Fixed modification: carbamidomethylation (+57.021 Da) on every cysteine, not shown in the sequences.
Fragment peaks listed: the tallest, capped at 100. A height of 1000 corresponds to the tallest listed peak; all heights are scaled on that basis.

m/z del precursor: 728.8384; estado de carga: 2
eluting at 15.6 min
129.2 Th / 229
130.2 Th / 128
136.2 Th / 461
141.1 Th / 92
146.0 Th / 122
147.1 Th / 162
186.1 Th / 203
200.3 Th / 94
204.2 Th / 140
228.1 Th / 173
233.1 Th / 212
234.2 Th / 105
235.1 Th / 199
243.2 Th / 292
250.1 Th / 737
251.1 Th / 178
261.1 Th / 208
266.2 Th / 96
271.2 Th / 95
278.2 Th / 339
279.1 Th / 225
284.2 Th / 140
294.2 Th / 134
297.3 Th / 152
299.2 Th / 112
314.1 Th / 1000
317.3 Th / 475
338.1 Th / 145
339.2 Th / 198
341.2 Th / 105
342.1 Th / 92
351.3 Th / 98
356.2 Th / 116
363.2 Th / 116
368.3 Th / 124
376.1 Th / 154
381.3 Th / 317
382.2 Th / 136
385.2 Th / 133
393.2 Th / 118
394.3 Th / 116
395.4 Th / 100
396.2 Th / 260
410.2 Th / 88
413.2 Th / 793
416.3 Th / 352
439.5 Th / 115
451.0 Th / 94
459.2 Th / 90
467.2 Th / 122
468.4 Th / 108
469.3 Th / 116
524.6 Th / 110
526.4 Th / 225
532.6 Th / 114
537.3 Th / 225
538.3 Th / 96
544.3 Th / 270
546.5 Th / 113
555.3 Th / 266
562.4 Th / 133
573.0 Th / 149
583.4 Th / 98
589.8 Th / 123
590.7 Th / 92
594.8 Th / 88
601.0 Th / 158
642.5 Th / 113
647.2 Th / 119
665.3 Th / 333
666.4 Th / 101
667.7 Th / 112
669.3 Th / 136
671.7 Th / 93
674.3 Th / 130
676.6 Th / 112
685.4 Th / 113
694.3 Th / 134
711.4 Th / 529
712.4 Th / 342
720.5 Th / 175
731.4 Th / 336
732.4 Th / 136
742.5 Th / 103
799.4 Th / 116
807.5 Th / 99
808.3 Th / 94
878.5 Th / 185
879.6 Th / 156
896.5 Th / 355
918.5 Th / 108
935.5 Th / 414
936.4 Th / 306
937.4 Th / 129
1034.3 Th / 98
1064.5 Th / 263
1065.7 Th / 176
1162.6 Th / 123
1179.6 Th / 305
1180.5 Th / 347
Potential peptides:
  NYDEGFGHRPHK: 99%
Modified residues: none
Calculated monoisotopic mass: 1455.6644 Da
Mass error: -1.4 ppm
Bonds covered: 10 of 11
Protein match: LIM domain and actin-binding protein 1 (LIMA1, Q9UHB6)
Residues: 451-462
Protein's organism: Homo sapiens
Measured neutral mass: 1455.662 Da
Fragment ions:
y1	147.1
y2	284.2
y3	381.3
y4	537.3
y5	674.3
y6	731.4
y7	878.5
y8	935.5
y9	1064.5
y10	1179.6
b2	278.2
b3	393.2
y2-H2O	266.2
y3-H2O	363.2
y8-NH3	918.5
y10-NH3	1162.6
b2-NH3	261.1
b3-NH3	376.1
a2	250.1
immonium Y	136.2
y4 iso1	538.3
y6 iso1	732.4
y8 iso1	936.4
y9 iso1	1065.7

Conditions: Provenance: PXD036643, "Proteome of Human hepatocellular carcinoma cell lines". Sample species: Homo sapiens. Conditions of this sample: run type: fraction series; strain: HCCLM3; material: cultured cells; health: hepatocellular carcinoma; medium: DMEM with 10% fetal bovine serum; extract: whole-cell lysate tryptic peptides, high-pH reversed-phase fractionated; fraction: 2. Cleavage enzyme: trypsin. The instrument was Q Exactive HF, and the fragmentation method was HCD. Fragment m/z values are accurate only to about 0.5.